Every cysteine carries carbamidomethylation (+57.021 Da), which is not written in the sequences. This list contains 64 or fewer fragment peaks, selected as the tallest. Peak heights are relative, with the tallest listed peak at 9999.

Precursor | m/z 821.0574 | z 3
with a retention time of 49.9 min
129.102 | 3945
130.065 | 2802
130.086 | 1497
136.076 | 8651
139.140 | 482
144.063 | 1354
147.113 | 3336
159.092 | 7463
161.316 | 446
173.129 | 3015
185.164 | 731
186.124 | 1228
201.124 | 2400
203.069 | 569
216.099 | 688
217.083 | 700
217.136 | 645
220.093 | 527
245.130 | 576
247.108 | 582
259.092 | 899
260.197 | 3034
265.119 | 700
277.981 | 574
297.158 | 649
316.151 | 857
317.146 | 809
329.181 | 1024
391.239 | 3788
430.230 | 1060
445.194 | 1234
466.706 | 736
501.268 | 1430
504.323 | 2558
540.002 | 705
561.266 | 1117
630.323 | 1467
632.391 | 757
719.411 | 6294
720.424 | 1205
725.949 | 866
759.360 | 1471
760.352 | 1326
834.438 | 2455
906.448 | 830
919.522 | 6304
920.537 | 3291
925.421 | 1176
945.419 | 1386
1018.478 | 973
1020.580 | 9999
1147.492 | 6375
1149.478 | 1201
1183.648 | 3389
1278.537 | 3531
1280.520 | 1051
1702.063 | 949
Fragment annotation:
y9: 1020.58
imm(Y): 136.08
imm(W): 159.09
b10: 1147.49
y8: 919.52
y6: 719.41
y1-H2O: 129.10
y3: 391.24
b11: 1278.54
y10: 1183.65
y1: 147.11
y2: 260.20
internal-TV-CO: 173.13
y4: 504.32
internal-TV: 201.12
y1-NH3: 130.09
b7: 759.36
b5: 501.27
b8: 945.42
internal-SEVE: 445.19
b2: 186.12
internal-TSQL: 430.23
internal-SQL: 329.18
internal-EE: 259.09
internal-SEV: 316.15
internal-TSQ: 317.15
y5: 632.39
internal-SE: 217.08
internal-YT: 265.12
internal-SQ: 216.10
internal-LM-CO: 217.14
internal-YT-H2O: 247.11
internal-LM: 245.13
internal-SD: 203.07
Possible peptides:
  GKSEVEEWSDMYTVTSQLMLK (confident)
Matched intensity: 77%
Backbone bonds with an ion: 14 of 20
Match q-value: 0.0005
From protein: Cell adhesion molecule 1 (CADM1, Q9BY67)
Order not shown by the fragments: G1-K2, S3-V5, S9-D10, V14-T15

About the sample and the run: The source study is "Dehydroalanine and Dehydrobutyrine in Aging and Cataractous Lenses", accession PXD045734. Sample species: Homo sapiens. Sample details: material: lens fiber cells; extract: urea-insoluble fraction. Protein cleavage by trypsin. Acquisition: HCD on Q Exactive.